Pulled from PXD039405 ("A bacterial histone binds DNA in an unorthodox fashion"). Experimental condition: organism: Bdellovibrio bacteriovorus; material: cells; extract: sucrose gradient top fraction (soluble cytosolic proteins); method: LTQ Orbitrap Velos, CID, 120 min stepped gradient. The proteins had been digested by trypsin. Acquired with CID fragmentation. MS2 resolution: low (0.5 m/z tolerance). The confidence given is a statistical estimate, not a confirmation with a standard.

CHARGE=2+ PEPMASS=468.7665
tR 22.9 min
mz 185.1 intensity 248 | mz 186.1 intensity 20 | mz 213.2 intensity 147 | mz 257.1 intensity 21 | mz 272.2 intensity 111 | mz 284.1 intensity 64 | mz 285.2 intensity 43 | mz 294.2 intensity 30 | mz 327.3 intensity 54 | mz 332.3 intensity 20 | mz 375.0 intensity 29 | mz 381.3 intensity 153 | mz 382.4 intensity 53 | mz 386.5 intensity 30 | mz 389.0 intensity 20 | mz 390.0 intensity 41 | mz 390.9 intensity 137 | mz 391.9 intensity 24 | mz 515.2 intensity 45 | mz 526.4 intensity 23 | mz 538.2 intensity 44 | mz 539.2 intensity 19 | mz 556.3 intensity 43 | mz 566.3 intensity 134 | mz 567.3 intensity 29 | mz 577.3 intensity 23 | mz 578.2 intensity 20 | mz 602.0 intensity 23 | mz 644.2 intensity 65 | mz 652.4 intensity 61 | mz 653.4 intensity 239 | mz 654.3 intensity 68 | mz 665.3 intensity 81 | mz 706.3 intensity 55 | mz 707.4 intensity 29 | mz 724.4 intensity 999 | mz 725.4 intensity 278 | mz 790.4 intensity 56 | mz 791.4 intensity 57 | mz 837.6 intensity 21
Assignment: VIASGQPHK
Conf.: 0.99
Next best: none in contention
Modified residues: none | Formula: C41H69N13O12 | Calculated mass: 935.5189 Da | Explained intensity: 68% | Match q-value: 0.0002 | Precursor neutral mass: 935.518 Da
Peaks accounted for: y7 (724.4); y7+i (725.4); a2 (185.1); y6 or b7 (653.4); y3 (381.3); b2 (213.2); y5 (566.3); b8 (790.4); y7-H2O (706.3); y3+i (382.4); b6-H2O (538.2); b6 (556.3); y5+i (567.3); y8 (837.6)